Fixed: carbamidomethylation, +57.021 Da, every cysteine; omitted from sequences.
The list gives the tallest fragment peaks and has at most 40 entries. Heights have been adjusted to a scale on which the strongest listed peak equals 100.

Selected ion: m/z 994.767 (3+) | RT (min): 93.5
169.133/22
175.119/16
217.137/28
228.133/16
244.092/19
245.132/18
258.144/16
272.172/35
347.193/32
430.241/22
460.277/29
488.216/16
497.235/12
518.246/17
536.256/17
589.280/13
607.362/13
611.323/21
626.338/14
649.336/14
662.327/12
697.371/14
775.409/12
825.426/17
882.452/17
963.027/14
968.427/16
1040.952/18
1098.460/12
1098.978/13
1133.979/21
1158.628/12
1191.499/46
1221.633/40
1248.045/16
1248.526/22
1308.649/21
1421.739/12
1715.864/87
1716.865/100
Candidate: LMDQIDADEAFEEEDEAEEVRTEP(+15.99)R
Estimated confidence: 90%
Competing matches: -
Chemical formula: C122H188N32O53S; Calculated mass: 2981.2720 Da; Bond coverage: 7 of 24; Organism: Ruegeria pomeroyi; Measured neutral mass: 2981.279 Da; Residues whose order the peaks leave open: L1-M2, D3-Q4, E9-P24
Identified fragments: 1191.499 [y20++], 217.137 [a2+], 1133.979 [y19++], 245.132 [b2+], 1040.952 [y17++], 1248.045 [y21++], 488.216 [b4+], 175.119 [y1+], 1098.460 [y18++]

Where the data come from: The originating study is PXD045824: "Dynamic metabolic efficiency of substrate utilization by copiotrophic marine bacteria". Organisms in this study: Alteromonas macleodii and Ruegeria pomeroyi DSS-3. The sample: strain: DSS-3; material: cells; medium: acetate. Protein digestion was performed with trypsin. Instrument used: Orbitrap Fusion.